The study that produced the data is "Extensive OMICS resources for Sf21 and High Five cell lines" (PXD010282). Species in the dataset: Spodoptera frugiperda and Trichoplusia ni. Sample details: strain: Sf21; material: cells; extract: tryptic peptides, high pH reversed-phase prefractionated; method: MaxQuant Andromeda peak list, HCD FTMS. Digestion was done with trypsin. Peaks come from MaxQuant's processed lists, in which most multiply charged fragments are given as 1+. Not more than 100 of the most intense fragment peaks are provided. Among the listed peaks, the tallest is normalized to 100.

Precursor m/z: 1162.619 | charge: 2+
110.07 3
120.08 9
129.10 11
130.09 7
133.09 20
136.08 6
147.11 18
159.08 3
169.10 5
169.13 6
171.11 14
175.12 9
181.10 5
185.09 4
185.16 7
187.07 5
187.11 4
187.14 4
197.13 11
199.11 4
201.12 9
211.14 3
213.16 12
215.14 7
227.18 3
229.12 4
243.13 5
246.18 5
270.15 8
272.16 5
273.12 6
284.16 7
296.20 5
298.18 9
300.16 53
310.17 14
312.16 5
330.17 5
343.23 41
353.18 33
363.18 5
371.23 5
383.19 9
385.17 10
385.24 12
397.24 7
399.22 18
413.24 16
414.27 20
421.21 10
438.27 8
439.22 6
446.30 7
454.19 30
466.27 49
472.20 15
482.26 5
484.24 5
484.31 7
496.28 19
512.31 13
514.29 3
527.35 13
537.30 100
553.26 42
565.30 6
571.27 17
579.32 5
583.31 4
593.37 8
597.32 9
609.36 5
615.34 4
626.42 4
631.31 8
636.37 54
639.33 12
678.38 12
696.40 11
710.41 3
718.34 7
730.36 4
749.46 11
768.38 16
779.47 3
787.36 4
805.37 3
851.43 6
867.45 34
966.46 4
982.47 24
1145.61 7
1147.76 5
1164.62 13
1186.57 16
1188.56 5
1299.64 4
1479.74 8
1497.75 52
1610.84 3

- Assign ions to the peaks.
  m/z 300.16: b3
m/z 1497.75: y13
m/z 867.45: y7
m/z 982.47: y8
m/z 399.22: internal-GEIV
m/z 147.11: y1
m/z 768.38: y6
m/z 413.24: b4
m/z 1186.57: y10
m/z 171.11: b2
m/z 310.17: y2
m/z 512.31: b5
m/z 385.24: a4
m/z 639.33: y5
m/z 129.10: y1-18
m/z 696.40: b7-18
m/z 421.21: y3-18
m/z 120.08: immonium F
m/z 631.31: internal-PTIGFN[+0.9840]
m/z 1479.74: y13-18
m/z 484.31: a5
m/z 130.09: y1-17
m/z 439.22: y3
m/z 136.08: immonium Y
m/z 330.17: internal-VET
m/z 312.16: internal-VET-18
m/z 272.16: a3
m/z 1299.64: y11
m/z 1610.84: y14

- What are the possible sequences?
  LGEIVTTIPTIGFN[+0.9840]VETVEYK 99%

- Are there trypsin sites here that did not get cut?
  Zero missed sites.